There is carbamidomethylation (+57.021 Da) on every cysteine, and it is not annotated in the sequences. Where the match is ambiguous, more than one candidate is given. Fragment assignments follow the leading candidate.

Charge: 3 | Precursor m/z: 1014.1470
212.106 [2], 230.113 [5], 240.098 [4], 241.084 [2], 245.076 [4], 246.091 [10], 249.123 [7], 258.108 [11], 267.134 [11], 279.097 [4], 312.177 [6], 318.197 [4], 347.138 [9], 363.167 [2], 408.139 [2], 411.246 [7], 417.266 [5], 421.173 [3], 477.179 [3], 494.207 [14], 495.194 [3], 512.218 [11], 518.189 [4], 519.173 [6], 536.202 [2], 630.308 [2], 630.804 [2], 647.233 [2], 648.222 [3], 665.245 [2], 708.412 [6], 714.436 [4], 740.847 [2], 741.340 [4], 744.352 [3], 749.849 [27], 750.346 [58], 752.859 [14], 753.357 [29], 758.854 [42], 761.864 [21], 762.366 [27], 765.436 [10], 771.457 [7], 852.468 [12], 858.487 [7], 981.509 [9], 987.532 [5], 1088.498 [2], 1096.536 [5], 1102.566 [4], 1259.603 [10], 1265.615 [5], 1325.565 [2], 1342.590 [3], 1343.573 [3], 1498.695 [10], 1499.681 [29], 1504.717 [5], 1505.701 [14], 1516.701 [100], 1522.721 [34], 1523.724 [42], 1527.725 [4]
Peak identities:
312.177 → y2
411.246 → y3
708.412 → y6
765.436 → y7
852.468 → y8
981.509 → y9
1096.536 → y10
1259.603 → y11
630.308 → y11^2+
1516.701 → y13
758.854 → y13^2+
1498.695 → y13-18
1499.681 → y13-17
749.849 → y13-18^2+
750.346 → y13-17^2+
230.113 → internal-QE-28
240.098 → internal-QE-18
245.076 → internal-DE
249.123 → internal-TF
258.108 → internal-QE
279.097 → internal-YD
408.139 → internal-EYD
421.173 → internal-QEY
536.202 → internal-QEYD
630.804 → y11^2+ isotope
Possible peptides:
  ASLSTFQQM[Oxidation]WISKQEYDESGPSIVHR | 0.90
Modifications: oxidation on M9
Error: -6.7 ppm
Bonds covered: 9 of 25
Observed mass: 3039.419 Da

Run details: Sample species: Homo sapiens. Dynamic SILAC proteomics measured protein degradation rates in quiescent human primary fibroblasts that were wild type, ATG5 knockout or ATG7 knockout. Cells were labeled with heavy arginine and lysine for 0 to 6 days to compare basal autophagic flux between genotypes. Recorded for this sample: strain: HCA2-hTert; material: primary fibroblasts; genotype: ATG5 knockout; treatment: heavy SILAC labeling (13C6 Arg, 13C6 Lys); time: 4 days of labeling; medium: SILAC MEM with 15% dialyzed FBS; setting: confluent quiescent culture; fraction: 2. Fragmentation was done with HCD.